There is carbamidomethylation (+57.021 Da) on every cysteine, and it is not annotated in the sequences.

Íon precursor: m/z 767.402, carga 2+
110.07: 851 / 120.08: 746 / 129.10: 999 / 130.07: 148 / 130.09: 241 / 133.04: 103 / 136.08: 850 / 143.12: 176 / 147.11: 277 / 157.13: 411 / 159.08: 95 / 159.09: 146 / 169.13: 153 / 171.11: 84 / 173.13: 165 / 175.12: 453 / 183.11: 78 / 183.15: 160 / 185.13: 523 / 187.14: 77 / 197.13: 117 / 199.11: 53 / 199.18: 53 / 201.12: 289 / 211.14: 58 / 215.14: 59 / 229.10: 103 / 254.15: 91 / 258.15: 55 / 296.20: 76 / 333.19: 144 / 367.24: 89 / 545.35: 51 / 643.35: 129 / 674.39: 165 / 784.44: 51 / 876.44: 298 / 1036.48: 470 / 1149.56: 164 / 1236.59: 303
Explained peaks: y1 +R = 175.12; y3 +SA = 333.19; y5 +LV = 545.35; y6 +E = 674.39; y8 +SD = 876.44; y9 +C = 1036.48; y10 +L = 1149.56; y11 +S = 1236.59; b2 +AL = 185.13; b4-H2O = 367.24; a2 = 157.13; int VSA = 258.15; Imm-C(cam) = 133.04
First choice: ALLSLCSDELVSAR
Confidence: firm
Modifications: only the fixed ones; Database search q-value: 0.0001; Residues whose order the peaks leave open: A1-L2, S7-D8, L10-V11, S12-A13

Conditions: Organism of origin: Arabidopsis thaliana. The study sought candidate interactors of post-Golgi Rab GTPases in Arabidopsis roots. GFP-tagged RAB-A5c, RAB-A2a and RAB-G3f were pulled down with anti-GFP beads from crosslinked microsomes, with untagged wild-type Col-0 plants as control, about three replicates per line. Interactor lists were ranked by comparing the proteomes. enzyme=trypsin. Run on Q Exactive.